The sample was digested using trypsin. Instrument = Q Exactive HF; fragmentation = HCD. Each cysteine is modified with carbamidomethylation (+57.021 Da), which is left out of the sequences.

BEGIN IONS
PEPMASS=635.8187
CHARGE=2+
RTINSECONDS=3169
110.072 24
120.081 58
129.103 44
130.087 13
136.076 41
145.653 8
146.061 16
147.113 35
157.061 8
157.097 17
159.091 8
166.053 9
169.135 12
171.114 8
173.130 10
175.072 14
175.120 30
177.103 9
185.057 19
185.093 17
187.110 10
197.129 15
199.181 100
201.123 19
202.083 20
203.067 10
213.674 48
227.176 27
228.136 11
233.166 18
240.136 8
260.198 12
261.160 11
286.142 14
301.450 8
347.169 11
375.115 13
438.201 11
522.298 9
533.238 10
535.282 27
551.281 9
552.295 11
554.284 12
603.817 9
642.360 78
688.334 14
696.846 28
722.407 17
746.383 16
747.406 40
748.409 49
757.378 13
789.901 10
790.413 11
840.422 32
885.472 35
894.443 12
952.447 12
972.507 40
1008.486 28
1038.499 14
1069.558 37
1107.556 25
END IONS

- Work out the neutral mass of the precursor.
  1269.623 Da, found by subtracting 1.00728 from the m/z and multiplying the difference by 2.

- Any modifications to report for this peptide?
  No, none.

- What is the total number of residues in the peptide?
  The peptide has 11 residues.

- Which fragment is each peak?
  147.113  y1 +K
260.198  y2 +I
522.298  y4 +DF
722.407  y6 +TV
885.472  y7 +Y
972.507  y8 +S
1069.558  y9 +P
535.282  y9²⁺
202.083  b2 +SN
129.103  y1-H2O
130.087  y1-NH3
185.057  b2-NH3
120.081  immonium F
136.076  immonium Y

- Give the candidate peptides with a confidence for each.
  SNPSYTVDFIK
How sure: 99%

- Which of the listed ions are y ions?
  y1, y2, y4, y6, y7, y8 and y9.

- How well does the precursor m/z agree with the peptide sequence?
  The expected m/z is 635.8193, making the error -1.0 ppm.

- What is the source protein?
  Lysosomal alpha-glucosidase isoform X1 (gaa2, A0A8M3AXU8), residues 237 to 247.

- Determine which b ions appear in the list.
  b2.